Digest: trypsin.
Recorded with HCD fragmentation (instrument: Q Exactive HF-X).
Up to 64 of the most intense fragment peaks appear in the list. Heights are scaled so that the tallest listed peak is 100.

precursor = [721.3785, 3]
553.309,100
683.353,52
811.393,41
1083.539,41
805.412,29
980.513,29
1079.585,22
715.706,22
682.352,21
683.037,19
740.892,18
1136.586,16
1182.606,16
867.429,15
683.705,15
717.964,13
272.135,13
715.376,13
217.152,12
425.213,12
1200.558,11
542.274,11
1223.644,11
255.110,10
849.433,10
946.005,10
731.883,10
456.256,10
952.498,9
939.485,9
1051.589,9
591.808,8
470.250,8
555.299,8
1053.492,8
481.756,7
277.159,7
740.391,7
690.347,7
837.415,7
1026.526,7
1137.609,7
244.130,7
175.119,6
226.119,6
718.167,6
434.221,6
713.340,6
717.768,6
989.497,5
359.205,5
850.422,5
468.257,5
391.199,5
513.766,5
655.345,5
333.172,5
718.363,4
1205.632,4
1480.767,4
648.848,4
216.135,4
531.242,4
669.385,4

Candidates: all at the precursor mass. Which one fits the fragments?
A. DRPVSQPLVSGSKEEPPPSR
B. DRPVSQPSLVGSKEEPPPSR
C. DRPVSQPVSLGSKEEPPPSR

Answer: B
Ion matches (b and y): 25 for A, 30 for B and 25 for C.

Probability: 99%
Fragment assignments:
mz,ion
175.119,y1
216.135,internal SK
226.119,b4-NH3^2
255.110,b2-NH3
272.135,b2
277.159,y5^2
333.172,b6-H2O^2
359.205,y3
425.213,b8-H2O^2
434.221,b8^2
456.256,y4
468.257,b4
470.250,y8^2
481.756,b9-H2O^2
513.766,y9^2
542.274,y10^2
553.309,y5
555.299,b5
591.808,y11^2
682.352,y6
683.037,y19^3
683.353,b6
715.376,precursor-H2O^3
715.706,precursor-NH3^3
731.883,b14-H2O^2
740.391,y14^2
740.892,b14^2
805.412,b15^2
811.393,y7
849.433,b8-H2O
850.422,b8-NH3
867.429,b8
939.485,y8
946.005,y18^2
980.513,b9
1026.526,y9
1051.589,a10
1079.585,b10
1083.539,y10
1136.586,b11
1182.606,y11
1205.632,b12-H2O
1223.644,b12
1480.767,b14
Likely also present: DKFTDSAIAM(+15.99)NSK/2 at m/z 722.34, with b2 244.130, b3 391.199, y8 837.415, y10 1053.492, y11 1200.558